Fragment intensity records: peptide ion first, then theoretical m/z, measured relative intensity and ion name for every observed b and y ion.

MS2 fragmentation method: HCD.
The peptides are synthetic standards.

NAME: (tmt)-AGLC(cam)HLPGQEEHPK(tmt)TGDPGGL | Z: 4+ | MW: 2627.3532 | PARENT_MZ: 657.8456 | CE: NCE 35
m/z;intensidade;atribuição
132.102;2;y1
189.123;2;y2
246.145;2;y3
301.207;2;b1
343.198;28;y4
358.229;4;b2
384.705;73;b5²⁺
441.247;13;b6²⁺
458.225;1;y5
471.313;21;b3
518.284;1;b8²⁺
535.806;3;y9²⁺
582.313;2;b9²⁺
583.299;4;y15³⁺
604.335;6;y10²⁺
631.344;100;b4
646.835;3;b10²⁺
668.857;2;y11²⁺
711.356;5;b11²⁺
724.386;2;b16³⁺
733.378;2;y12²⁺
762.728;5;b17³⁺
768.402;32;b5
779.885;2;b12²⁺
797.407;2;y13²⁺
825.918;7;y14²⁺
874.444;55;y15²⁺
881.486;12;b6
930.986;2;y16²⁺
973.552;3;y8
1070.604;28;y9
1207.663;4;y10
1336.706;2;y11

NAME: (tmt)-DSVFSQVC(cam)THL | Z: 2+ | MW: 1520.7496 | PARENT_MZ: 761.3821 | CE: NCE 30
m/z;intensidade;atribuição
269.161;100;y2
345.197;30;b1
370.208;31;y3
432.229;11;b2
530.239;31;y4
531.298;31;b3
629.308;10;y5
678.366;35;b4
757.366;2;y6
765.398;18;b5
844.398;4;y7
893.457;56;b6
992.525;43;b7
1090.535;1;y9
1152.556;26;b8
1253.603;32;b9

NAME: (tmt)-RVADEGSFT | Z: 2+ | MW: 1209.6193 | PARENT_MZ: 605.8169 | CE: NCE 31
m/z;intensidade;atribuição
120.066;16;y1
267.134;25;y2
336.206;100;b4²⁺
386.271;6;b1
400.727;32;b5²⁺
429.238;15;b6²⁺
472.754;86;b7²⁺
485.340;2;b2
540.230;3;y5
546.288;88;b8²⁺
556.377;4;b3
671.404;28;b4
800.446;9;b5
857.468;15;b6
944.500;52;b7
1091.568;11;b8

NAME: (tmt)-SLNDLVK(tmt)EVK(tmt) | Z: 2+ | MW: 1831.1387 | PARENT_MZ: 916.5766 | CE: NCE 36
m/z;intensidade;atribuição
317.202;27;b1
376.276;88;y1
430.286;17;b2
475.344;33;y2
530.860;10;y5²⁺
544.329;20;b3
587.402;67;y6²⁺
604.387;28;y3
614.887;6;b7²⁺
659.356;100;b4
679.408;39;b8²⁺
701.937;10;y8²⁺
728.942;16;b9²⁺
758.479;7;y9²⁺
772.440;35;b5
871.509;32;b6
961.645;40;y4
1060.713;20;y5
1173.797;50;y6
1228.767;17;b7
1288.824;14;y7
1357.809;30;b8
1402.867;14;y8
1456.878;18;b9

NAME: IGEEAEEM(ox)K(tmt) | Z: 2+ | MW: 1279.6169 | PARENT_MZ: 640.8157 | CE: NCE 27
m/z;intensidade;atribuição
171.113;17;b2
300.155;30;b3
376.276;65;y1
426.720;9;y5²⁺
429.198;36;b4
491.242;17;y6²⁺
500.235;21;b5
523.311;59;y2
555.763;13;y7²⁺
584.274;21;y8²⁺
629.278;19;b6
652.354;100;y3
758.320;18;b7
781.396;84;y4
852.433;66;y5
981.476;18;y6

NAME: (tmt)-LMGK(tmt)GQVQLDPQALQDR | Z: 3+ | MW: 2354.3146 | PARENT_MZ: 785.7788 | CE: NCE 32
m/z;intensidade;atribuição
175.119;22;y1
290.146;2;y2
343.254;11;b1
414.222;1;y7²⁺
418.204;3;y3
444.791;3;b4²⁺
473.301;3;b5²⁺
474.295;6;b2
537.331;18;b6²⁺
586.865;10;b7²⁺
602.326;5;y5
650.894;16;b8²⁺
707.436;5;b9²⁺
730.384;2;y6
764.950;35;b10²⁺
827.437;100;y7
877.505;3;b12²⁺
888.574;2;b4
913.010;1;y14²⁺
941.521;1;y15²⁺
942.464;4;y8
1007.041;2;y16²⁺
1073.654;2;b6
1091.109;2;b16²⁺
1172.723;1;b7
1183.607;3;y10
1282.675;2;y11
1300.781;2;b8
1467.755;2;y13
1528.892;1;b10